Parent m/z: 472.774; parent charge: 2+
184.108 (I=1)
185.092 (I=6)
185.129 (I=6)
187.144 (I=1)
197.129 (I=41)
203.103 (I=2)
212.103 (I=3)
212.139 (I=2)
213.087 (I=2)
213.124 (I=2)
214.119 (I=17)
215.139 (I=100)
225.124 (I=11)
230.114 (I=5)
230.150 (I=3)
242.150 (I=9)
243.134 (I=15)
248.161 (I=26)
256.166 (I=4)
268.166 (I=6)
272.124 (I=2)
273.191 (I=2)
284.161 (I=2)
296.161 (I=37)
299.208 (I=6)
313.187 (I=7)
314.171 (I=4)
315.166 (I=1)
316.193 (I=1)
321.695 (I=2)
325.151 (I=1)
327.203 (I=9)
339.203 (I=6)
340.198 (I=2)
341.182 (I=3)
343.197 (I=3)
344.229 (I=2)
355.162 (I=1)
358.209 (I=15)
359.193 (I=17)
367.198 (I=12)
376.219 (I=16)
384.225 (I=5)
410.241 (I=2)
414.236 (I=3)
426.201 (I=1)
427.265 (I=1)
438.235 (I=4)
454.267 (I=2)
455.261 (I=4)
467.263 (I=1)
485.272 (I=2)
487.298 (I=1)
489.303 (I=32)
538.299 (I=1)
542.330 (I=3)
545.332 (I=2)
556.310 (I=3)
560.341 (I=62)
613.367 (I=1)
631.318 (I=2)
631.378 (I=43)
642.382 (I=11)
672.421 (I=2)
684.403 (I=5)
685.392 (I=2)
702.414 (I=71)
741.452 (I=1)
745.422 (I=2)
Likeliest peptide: EIAAALQTK
Probability correct: 0.99
Runners-up: n/a
Modifications: none; Formula: C41H73N11O14; Theoretical neutral mass: 943.5338 Da; Share of listed intensity explained: 81%; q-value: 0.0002; Protein match: Uncharacterized protein (CT0291, Q8KFN1); Position in protein: 119-127; Species: Chlorobaculum tepidum; Observed mass: 943.533 Da
Peak assignments:
- 185.129: IA internal
- 212.103: QT-H2O internal
- 214.119: AAA internal
- 215.139: a(2)+
- 225.124: b(2)-H2O+
- 230.114: QT internal
- 230.150: y(2)-H2O+
- 242.150: LQ internal
- 243.134: b(2)+
- 248.161: y(2)+
- 256.166: IAA internal
- 296.161: b(3)-H2O+
- 313.187: ALQ internal
- 314.171: b(3)+
- 316.193: y(6)++
- 327.203: IAAA internal
- 343.197: y(7)-NH3++
- 358.209: y(3)-H2O+
- 359.193: y(3)-NH3+
- 367.198: b(4)-H2O+
- 376.219: y(3)+
- 384.225: AALQ internal
- 414.236: ALQT internal
- 438.235: b(5)-H2O+
- 489.303: y(4)+
- 542.330: y(5)-H2O+
- 560.341: y(5)+
- 613.367: y(6)-H2O+
- 631.378: y(6)+
- 684.403: y(7)-H2O+
- 685.392: y(7)-NH3+
- 702.414: y(7)+

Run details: The sample analysed here came from Chlorobaculum tepidum TLS. Sample details: material: extracellular sulfur globules; time: 20 hours post incubation. Protein digestion was performed with trypsin. Fragmentation type: HCD.